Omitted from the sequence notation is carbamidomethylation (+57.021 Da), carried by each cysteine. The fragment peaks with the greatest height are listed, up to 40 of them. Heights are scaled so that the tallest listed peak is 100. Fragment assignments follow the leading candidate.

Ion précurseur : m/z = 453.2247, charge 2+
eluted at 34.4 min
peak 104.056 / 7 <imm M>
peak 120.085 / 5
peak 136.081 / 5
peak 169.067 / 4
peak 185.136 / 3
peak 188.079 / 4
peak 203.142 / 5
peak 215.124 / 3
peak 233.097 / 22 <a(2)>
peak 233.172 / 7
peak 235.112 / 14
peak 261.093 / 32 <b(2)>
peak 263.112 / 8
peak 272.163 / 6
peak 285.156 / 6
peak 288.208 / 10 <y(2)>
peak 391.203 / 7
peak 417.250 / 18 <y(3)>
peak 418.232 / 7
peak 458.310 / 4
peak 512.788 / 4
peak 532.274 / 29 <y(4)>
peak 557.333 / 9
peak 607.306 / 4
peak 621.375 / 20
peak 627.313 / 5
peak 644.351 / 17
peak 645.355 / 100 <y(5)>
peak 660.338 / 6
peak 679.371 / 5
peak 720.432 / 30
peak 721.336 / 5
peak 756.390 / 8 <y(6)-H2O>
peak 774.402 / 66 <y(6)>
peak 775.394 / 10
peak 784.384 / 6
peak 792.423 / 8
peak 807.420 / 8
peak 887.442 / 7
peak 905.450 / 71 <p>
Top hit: MELDELR - high
PTMs: none; Molecular formula: C37H64N10O14S; Monoisotopic mass: 904.4324 Da; Mass error: +2.7 ppm; Intensity explained: 61%; Bonds covered: 5 of 6; Precursor neutral mass: 904.435 Da

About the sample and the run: Protein cleavage by trypsin.